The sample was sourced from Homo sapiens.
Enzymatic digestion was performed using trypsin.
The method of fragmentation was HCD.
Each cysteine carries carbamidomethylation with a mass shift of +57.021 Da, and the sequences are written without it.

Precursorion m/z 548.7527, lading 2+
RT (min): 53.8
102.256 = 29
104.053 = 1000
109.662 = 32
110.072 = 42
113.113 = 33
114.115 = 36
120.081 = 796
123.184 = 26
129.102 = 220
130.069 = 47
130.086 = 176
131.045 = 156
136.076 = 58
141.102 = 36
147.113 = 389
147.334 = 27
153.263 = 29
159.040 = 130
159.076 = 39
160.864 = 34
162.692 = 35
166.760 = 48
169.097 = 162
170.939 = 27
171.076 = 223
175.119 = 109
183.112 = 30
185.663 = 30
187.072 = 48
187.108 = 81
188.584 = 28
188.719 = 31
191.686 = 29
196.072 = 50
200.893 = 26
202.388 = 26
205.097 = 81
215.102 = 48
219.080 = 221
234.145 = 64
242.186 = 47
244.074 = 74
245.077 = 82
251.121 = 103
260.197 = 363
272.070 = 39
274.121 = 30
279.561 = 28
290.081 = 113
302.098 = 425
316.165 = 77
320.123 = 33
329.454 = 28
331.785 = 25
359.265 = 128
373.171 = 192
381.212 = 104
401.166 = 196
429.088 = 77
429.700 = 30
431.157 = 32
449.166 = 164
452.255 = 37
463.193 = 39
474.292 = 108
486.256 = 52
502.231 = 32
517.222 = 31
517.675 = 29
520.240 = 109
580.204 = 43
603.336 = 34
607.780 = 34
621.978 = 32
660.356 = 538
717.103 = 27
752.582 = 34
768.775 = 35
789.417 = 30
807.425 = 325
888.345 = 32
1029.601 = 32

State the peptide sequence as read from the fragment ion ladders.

From precursor m/z 548.7527 and charge 2+, the neutral mass comes to 1095.491 Da.

From the C-terminus, the y series, with water plus one proton (19.018) as its origin:
y1 147.113: +128.095 = K
y2 260.197: +113.084 = L/I
y3 359.265: +99.068 = V
y4 474.292: +115.027 = D
y5 603.336: +129.044 = E
y6 660.356: +57.020 = G
y7 807.425: +147.069 = F
From the last y ion up to MH+: 289.07 = tentatively C(+57.02) + E, order unknown

The b ladder begins at 1.007 (a proton) and is read from the N-terminus:
b1 159.040: +158.033 = D with the terminal +43.01
b2 290.081: +131.041 = M

Peptide matched to the spectrum: (carb)-DMFGEDVLK, computed mass 1095.491 Da. Telling L from I takes more than these masses.

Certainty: almost certain
Fragment assignments: y1 (147.113) | y2 (260.197) | y3 (359.265) | y4 (474.292) | y5 (603.336) | y6 (660.356) | y7 (807.425) | b1 (159.040) | b2 (290.081) | y1-H2O (129.102) | y1-NH3 (130.086) | y2-H2O (242.186) | y7-H2O (789.417) | b2-H2O (272.070) | a1 (131.045) | internal GE-CO (159.076) | internal GE (187.072) | internal DV-CO (187.108) | internal FG (205.097) | internal DV (215.102) | internal ED (245.077) | internal GED (302.098) | internal GEDV (401.166) | internal FGED (449.166) | imm. M (104.053) | imm. F (120.081)